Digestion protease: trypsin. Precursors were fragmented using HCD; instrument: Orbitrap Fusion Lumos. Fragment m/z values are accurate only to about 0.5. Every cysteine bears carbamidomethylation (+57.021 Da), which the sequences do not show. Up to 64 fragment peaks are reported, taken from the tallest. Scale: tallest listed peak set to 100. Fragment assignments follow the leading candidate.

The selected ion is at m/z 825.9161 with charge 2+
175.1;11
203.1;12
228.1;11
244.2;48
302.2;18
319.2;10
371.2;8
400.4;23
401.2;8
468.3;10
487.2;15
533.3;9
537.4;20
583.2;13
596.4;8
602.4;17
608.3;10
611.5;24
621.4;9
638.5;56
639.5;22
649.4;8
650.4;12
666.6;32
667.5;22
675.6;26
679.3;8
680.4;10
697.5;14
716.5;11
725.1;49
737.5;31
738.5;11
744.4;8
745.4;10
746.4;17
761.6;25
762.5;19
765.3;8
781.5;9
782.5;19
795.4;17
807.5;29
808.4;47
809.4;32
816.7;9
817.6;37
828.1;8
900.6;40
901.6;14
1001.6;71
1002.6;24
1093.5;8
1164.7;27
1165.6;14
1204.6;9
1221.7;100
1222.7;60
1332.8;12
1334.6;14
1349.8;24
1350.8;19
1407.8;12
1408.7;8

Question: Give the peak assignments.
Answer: 244.2 is y2 +PK | 400.4 is y3 +R | 537.4 is y4 +H | 638.5 is y5 +T | 737.5 is y6 +V | 900.6 is y7 +Y | 1001.6 is y8 +T | 1164.7 is y9 +Y | 1221.7 is y10 +G | 611.5 is y10^2+ | 1349.8 is y11 +Q | 675.6 is y11^2+ | 725.1 is y12^2+ +V | 782.5 is y13^2+ +D | 203.1 is b2 +SD | 302.2 is b3 +V | 487.2 is b5 +QG | 650.4 is b6 +Y | 1407.8 is b12 | 621.4 is y5-NH3 | 1204.6 is y10-NH3 | 1332.8 is y11-NH3 | 666.6 is y11-H2O^2+ | 175.1 is a2 | 401.2 is y3 iso1 | 639.5 is y5 iso1 | 738.5 is y6 iso1 | 901.6 is y7 iso1 | 1002.6 is y8 iso1 | 1165.6 is y9 iso1 | 1222.7 is y10 iso1 | 1350.8 is y11 iso1 | 1408.7 is b12 iso1

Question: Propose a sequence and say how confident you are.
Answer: SDVQGYTYVTHRPK
How sure: 0.99